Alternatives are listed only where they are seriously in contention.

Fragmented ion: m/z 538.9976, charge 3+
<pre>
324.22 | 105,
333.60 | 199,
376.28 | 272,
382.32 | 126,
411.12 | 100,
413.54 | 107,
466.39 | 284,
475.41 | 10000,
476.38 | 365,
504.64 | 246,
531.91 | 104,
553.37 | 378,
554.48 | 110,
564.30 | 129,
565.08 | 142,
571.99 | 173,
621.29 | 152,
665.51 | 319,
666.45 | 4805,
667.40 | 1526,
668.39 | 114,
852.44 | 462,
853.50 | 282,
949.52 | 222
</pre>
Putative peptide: (+229.16)-LPLLPPESPGPLR, 0.90
Modified residues: a TMT 6/10/11-plex tag on the N-terminus
Explained intensity: 87%
Bonds covered: 3 of 12
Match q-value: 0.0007
Species: Homo sapiens
Observed mass: 1613.971 Da
Order not fixed by the main ion series: L1-L3, P6-R13
Annotated peaks: {"y9(2+)": 475.41, "b4": 666.45, "b4 iso1": 667.40, "y8": 852.44, "b3": 553.37, "y9-H2O(2+)": 466.39, "y8 iso1": 853.50, "y9": 949.52, "b3 iso1": 554.48}

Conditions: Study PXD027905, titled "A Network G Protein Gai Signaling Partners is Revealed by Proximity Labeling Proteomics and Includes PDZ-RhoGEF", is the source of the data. Organism(s): Homo sapiens. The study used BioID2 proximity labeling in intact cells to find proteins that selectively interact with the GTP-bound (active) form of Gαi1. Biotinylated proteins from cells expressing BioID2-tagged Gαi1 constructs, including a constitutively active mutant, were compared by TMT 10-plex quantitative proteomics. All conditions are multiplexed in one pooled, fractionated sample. Proteins were subjected to digestion with trypsin. MS instrument: Orbitrap Fusion | fragmentation: CID. Fragment m/z values are accurate only to about 0.5.